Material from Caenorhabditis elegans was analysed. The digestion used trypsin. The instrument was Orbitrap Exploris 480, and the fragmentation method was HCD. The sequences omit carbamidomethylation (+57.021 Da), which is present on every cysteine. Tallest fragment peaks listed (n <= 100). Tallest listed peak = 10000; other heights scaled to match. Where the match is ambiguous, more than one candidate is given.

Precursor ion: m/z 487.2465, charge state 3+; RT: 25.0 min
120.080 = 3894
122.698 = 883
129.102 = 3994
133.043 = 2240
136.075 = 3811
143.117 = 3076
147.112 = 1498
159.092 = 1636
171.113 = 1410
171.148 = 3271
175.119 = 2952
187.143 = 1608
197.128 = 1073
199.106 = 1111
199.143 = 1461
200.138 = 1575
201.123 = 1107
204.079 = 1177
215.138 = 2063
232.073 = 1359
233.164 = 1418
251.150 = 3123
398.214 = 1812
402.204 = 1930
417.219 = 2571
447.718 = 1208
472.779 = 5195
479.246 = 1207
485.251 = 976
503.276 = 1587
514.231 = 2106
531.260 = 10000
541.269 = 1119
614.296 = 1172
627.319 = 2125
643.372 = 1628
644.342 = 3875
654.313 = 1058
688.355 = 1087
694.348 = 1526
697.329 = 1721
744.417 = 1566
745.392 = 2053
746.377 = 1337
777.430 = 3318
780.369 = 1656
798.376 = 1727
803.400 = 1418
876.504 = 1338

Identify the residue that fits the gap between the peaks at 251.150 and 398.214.
They sit 147.064 apart, and that matches phenylalanine (F) (residue mass 147.068).

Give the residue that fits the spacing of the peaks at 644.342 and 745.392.
The two peaks differ by 101.050; this matches threonine (T), residue mass 101.048.

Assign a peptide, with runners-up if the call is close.
LHFSETTLNNQR
Conf.: 0.99
Competing matches: none

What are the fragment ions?
y(1) at 175.119, y(3) at 417.219, y(4) at 531.260, y(5) at 644.342, y(6) at 745.392, b(2) at 251.150, b(3) at 398.214, b(4) at 485.251, b(5) at 614.296, y(4)-17 at 514.231, y(5)-17 at 627.319, y(8)-18^2+ at 479.246, b(6)-18 at 697.329, b(7)-18 at 798.376, imm F at 120.080

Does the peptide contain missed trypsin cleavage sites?
Missed cleavages: none.